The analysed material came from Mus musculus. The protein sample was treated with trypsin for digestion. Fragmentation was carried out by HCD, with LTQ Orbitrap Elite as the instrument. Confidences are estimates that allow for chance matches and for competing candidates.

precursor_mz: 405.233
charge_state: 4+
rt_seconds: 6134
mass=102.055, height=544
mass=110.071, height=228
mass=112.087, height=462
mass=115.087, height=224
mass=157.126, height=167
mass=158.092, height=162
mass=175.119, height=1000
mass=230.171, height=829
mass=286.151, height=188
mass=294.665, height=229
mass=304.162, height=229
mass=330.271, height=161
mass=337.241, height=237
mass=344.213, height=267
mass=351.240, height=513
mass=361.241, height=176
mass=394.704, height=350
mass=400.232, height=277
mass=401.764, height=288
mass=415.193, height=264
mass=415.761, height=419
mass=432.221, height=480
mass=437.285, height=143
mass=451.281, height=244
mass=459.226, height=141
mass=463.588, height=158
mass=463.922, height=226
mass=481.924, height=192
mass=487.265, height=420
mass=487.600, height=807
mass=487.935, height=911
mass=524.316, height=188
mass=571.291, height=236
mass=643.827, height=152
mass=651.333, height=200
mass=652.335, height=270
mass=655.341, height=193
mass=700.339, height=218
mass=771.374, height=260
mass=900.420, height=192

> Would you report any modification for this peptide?
Yes, namely a TMT 6/10/11-plex tag on the N-terminus and a TMT 6/10/11-plex tag on K2.

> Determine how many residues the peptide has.
Length: 9 residues.

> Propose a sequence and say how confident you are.
- (+229.16)-NK(+229.16)EAERQER | 99%

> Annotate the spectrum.
175.119: y1; 230.171: tag ion; 102.055: Imm-E; 351.240: b2^2; 432.221: y3; 112.087: Imm-R-NH3; 415.761: b3^2; 394.704: y6^2; 344.213: b1; 415.193: y3-NH3; 771.374: y6-NH3; 451.281: b4^2; 571.291: y4-NH3; 294.665: y4^2; 304.162: y2; 700.339: y5-NH3; 900.420: y7-NH3; 286.151: y2-H2O; 158.092: y1-NH3; 459.226: y7^2